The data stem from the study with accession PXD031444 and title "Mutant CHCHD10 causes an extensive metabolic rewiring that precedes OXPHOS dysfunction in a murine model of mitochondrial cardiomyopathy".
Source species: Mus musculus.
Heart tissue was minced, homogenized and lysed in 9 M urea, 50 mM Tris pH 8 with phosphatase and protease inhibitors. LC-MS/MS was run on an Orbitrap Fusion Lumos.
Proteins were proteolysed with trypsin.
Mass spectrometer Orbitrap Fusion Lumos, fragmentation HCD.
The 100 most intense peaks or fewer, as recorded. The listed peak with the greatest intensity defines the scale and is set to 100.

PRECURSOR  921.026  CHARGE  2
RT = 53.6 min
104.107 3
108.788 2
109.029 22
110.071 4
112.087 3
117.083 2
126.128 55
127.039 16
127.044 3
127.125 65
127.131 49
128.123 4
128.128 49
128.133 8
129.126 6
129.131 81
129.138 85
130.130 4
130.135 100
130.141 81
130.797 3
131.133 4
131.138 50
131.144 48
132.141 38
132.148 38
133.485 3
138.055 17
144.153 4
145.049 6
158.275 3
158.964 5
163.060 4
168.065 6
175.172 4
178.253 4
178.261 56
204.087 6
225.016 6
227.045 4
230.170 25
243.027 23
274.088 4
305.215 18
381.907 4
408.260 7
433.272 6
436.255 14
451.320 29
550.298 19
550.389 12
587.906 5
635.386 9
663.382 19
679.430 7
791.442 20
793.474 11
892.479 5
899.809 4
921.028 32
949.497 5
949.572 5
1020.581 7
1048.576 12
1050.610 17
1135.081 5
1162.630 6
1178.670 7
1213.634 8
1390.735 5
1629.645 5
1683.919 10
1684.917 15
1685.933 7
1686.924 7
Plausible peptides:
1) (+304.21)-MNLQTGVNEVK(+304.21) [0.99]
Bond coverage: 9 of 10
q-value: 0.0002
From protein: Nucleotide exchange factor SIL1 (Sil1, Q9EPK6)
Taxon: Mus musculus
Order not shown by the fragments: G6-V7
What each peak is:
- reporter, 130.135
- reporter, 129.138
- reporter, 130.141
- reporter, 129.131
- reporter, 127.125
- reporter, 126.128
- reporter, 131.138
- reporter, 128.128
- reporter, 127.131
- reporter, 131.144
- reporter, 132.148
- reporter, 132.141
- parent 2+, 921.028
- y1, 451.320
- b4, 791.442
- b3, 663.382
- b2, 550.298
- whole tag, 305.215
- y7, 1050.610
- b1, 436.255
- b7, 1048.576
- y2, 550.389
- y4, 793.474
- a3, 635.386
- reporter, 128.133
- y8, 1178.670
- a1, 408.260
- y3, 679.430
- a7, 1020.581
- reporter, 129.126
- b8, 1162.630
- y6, 949.572
- b10, 1390.735
- reporter, 131.133
- reporter, 130.130
- reporter, 128.123